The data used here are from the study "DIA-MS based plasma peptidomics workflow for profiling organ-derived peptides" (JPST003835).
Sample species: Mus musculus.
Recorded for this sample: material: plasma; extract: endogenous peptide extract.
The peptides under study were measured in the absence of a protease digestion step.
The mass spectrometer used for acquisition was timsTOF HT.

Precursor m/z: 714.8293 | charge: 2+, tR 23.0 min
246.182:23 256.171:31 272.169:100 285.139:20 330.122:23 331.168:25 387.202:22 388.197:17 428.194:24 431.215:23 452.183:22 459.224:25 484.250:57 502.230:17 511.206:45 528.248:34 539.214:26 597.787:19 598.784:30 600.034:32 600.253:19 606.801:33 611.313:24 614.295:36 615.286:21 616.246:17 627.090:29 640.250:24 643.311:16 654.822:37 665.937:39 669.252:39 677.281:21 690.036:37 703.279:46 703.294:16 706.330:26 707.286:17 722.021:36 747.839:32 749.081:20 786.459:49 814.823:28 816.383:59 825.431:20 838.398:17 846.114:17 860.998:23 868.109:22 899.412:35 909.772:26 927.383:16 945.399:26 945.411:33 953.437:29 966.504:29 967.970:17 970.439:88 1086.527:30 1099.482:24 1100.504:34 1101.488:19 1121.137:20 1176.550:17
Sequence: TDLEDELEPDPR (0.99)
Chemical formula: C59H93N15O26; Monoisotopic mass: 1427.6416 Da; Precursor mass error: +1.7 ppm; Explained intensity: 25%; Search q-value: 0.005; Source protein: Vitamin K-dependent protein C (Proc, P33587); Residues: 200-211; Organism: Mus musculus; Measured neutral mass: 1427.644 Da; Residues the ladder does not order: T1-D2, D5-E6, L7-E8, P11-R12
What each peak is: {"y2": 272.169, "y3": 387.202, "y4": 484.250, "y8": 970.439, "y9": 1099.482, "y10²⁺": 606.801, "b6": 703.279, "b8": 945.399, "y7-NH3": 838.398, "y8-NH3": 953.437, "y10-H2O²⁺": 597.787, "b8-H2O": 927.383}